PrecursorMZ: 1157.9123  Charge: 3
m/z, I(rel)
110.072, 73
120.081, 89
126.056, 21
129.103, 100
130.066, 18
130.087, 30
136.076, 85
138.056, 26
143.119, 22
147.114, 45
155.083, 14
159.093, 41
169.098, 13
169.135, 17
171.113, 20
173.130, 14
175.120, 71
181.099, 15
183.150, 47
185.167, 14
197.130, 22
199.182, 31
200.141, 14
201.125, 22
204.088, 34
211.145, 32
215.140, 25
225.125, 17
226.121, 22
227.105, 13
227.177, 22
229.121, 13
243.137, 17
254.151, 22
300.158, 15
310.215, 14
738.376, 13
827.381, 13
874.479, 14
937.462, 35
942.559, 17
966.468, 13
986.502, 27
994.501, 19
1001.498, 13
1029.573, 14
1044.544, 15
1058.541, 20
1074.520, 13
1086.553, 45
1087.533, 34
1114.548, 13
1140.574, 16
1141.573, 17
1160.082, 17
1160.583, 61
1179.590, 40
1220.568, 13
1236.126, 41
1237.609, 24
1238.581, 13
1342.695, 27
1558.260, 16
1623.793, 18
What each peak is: 175.120 y1 | 226.121 y3 2+ | 874.479 y7 | 937.462 y17 2+ | 1086.553 y20 2+ | 1179.590 y21 2+ | 1236.126 y22 2+ | 1342.695 y24 2+ | 227.177 b2 | 1001.498 b9 | 986.502 y8-NH3 | 199.182 a2 | 120.081 F immonium | 159.093 W immonium
Candidate sequences: {"LIMSEDVNVLWGQIPSAGEEVSNERPGLFER": 0.90}
Calculated monoisotopic mass: 3470.7140 Da
Mass error: +0.3 ppm
Matched intensity: 30%
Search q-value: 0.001
Neutral mass: 3470.715 Da
Order not fixed by the main ion series: M3-V7, N8-V9, G12-I14, P15-E24, R25-L28, F29-E30

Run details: Protease used: trypsin. The technique used to fragment the peptides was HCD.